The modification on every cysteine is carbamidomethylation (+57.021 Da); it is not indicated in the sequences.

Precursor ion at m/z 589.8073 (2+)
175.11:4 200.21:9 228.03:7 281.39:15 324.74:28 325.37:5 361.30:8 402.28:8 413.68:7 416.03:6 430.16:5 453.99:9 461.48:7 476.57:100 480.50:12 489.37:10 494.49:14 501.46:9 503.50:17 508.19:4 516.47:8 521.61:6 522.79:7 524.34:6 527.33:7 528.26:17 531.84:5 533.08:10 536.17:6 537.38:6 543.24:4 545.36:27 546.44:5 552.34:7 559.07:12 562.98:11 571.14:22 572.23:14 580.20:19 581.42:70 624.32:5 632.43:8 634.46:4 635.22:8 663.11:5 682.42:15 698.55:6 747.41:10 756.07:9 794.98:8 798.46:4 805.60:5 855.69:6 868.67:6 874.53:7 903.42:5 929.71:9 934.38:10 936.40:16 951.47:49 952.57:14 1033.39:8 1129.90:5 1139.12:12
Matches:
1. NLPGVAELSEK, carrying a sodium ion in place of a proton (+21.982 Da) at an undetermined site: very likely, 90%
From protein: Phosphoglycerate kinase (M408DRAFT_25707, A0A0C3B3I4)
Residues: 407-417
Species: Serendipita vermifera
Neutral mass: 1177.600 Da
Marked peaks:
200.21	a2
228.03	b2
325.37	b3
476.57	y9++ or y4
533.08	y10++
552.34	b6
798.46	b8-H2O
903.42	b9
934.38	y9-NH3
951.47	y9
952.57	y9 isotope

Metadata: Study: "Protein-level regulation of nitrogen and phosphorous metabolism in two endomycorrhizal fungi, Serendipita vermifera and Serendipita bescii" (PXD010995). The sample comes from Serendipita vermifera MAFF 305830. Fungal material lysed in SDS buffer, proteins TCA-precipitated, denatured, reduced and trypsin-digested; peptides analysed by two-dimensional LC-MS/MS on an LTQ Orbitrap. Conditions of this sample: method: 2D LC-MS/MS, LTQ Orbitrap. Protease for the digest: trypsin. Fragments were measured at unit resolution, so match them within 0.5 m/z.